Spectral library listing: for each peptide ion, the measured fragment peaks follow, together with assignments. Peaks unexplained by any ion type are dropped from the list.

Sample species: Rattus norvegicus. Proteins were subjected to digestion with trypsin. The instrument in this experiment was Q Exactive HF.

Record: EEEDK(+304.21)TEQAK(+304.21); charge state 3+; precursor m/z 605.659
231.0980 [93] = a2
305.2149 [155] = intact tag
451.3205 [802] = y1
522.3577 [999] = y2
599.6557 [69] = parent-H2O+++
632.4073 [59] = y3-H2O
633.3896 [293] = y3-NH3
650.4166 [499] = y3
762.4344 [53] = y4-NH3
779.4592 [470] = y4
862.4957 [65] = y5-H2O
880.5064 [395] = y5
917.4555 [57] = b5-H2O
935.4653 [363] = b5
1008.5173 [78] = a6
1018.5025 [234] = b6-H2O
1036.5127 [329] = b6
1137.5614 [61] = a7
1147.5454 [141] = b7-H2O
1165.5557 [196] = b7
1293.6108 [64] = b8
1346.6476 [59] = b9-H2O
1364.6497 [46] = b9
Estimated probability: 99%

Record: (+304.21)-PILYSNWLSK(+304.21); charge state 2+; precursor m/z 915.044
136.0758 [45] = Y immonium
159.0918 [47] = W immonium
305.2147 [267] = intact tag
451.3203 [288] = y1
487.3567 [199] = a2
515.3516 [413] = b2
538.3526 [349] = y2
600.4411 [77] = a3
628.4362 [443] = b3
651.4369 [210] = y3
763.5045 [79] = a4
791.4996 [312] = b4
837.5163 [166] = y4
878.5314 [138] = b5
951.5600 [139] = y5
974.5637 [57] = b6-H2O
992.5745 [268] = b6
1038.5916 [273] = y6
1150.6591 [132] = a7
1178.6541 [231] = b7
1183.6444 [38] = y7-H2O
1201.6556 [247] = y7
1291.7408 [157] = b8
1314.7406 [172] = y8
1378.7708 [63] = b9
1829.0837 [999] = parent
Estimated probability: 99%

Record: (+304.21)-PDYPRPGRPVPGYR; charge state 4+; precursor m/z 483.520
112.0869 [42] = R-NH3 immonium
136.0758 [309] = Y immonium
158.0925 [37] = y1-NH3
175.1190 [127] = y1
305.2147 [93] = intact tag
475.2303 [63] = y4-NH3
492.2569 [258] = y4
517.2945 [390] = b2
680.3579 [49] = b3
688.3783 [275] = y6
981.5274 [66] = y9-NH3
998.5536 [231] = y9
1137.6284 [64] = y10-NH3
1226.6609 [190] = b8-NH3
1234.6812 [444] = y11-NH3
1243.6866 [56] = b8
1251.7076 [90] = y11
1397.7448 [225] = y12-NH3
1414.7710 [999] = y12
1512.7716 [143] = y13-NH3
1593.8844 [41] = b12
1931.0577 [584] = parent
Estimated probability: 99%

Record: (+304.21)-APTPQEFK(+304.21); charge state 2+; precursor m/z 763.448
305.2146 [66] = intact tag
348.2569 [31] = a1
376.2517 [164] = b1
451.3202 [66] = y1
574.3522 [58] = b3
598.3889 [35] = y2
727.4316 [23] = y3
928.5062 [21] = b6
952.5430 [165] = y5
1053.5935 [11] = y6
1075.5789 [23] = b7
1132.6333 [12] = y7-H2O
1150.6439 [205] = y7
1525.8877 [999] = parent
Estimated probability: 99%